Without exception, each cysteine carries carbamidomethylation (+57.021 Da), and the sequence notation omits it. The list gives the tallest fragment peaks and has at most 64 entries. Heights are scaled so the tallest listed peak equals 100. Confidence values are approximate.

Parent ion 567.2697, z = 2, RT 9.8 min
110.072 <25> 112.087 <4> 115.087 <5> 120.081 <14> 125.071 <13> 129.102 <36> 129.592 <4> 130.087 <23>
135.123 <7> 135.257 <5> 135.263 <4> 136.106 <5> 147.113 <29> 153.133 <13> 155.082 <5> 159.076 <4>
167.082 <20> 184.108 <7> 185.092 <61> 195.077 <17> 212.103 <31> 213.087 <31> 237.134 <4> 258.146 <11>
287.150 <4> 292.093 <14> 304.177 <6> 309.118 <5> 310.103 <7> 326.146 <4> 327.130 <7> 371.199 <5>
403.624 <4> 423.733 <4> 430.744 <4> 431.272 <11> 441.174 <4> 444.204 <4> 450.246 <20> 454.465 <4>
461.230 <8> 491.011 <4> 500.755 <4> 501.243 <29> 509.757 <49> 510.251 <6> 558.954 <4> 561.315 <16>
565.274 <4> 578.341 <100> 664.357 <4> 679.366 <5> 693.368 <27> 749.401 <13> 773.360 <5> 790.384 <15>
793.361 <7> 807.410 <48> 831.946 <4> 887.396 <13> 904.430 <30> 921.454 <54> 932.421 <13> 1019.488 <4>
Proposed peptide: DPNNDFRQK (very high, 99%)
Chemical formula: C47H72N16O17 | Calculated monoisotopic mass: 1132.5261 Da | Precursor mass error: -1.1 ppm | Measured neutral mass: 1132.525 Da | Order taken from the database: R7-Q8
Peaks accounted for: 112.087 -> R-NH3 immonium | 120.081 -> F immonium | 129.102 -> y1-H2O+ | 130.087 -> y1-NH3+ | 147.113 -> y1+ | 184.108 -> internal PN-CO | 185.092 -> a2+ | 195.077 -> b2-H2O+ | 212.103 -> internal PN | 213.087 -> b2+ | 258.146 -> y2-NH3+ | 304.177 -> internal FR | 309.118 -> b3-H2O+ | 310.103 -> b3-NH3+ | 326.146 -> internal PNN | 327.130 -> b3+ | 431.272 -> y3+ | 441.174 -> b4+ | 461.230 -> y7++ | 500.755 -> y8-H2O++ | 501.243 -> y8-NH3++ | 509.757 -> y8++ | 561.315 -> y4-NH3+ | 578.341 -> y4+ | 693.368 -> y5+ | 790.384 -> y6-NH3+ | 807.410 -> y6+ | 904.430 -> y7-NH3+ | 921.454 -> y7+

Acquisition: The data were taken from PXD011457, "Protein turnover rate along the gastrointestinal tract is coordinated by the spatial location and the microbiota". The analysed material came from Mus musculus. The sample: treatment: germ-free. Digestion enzyme: trypsin. These are HCD spectra.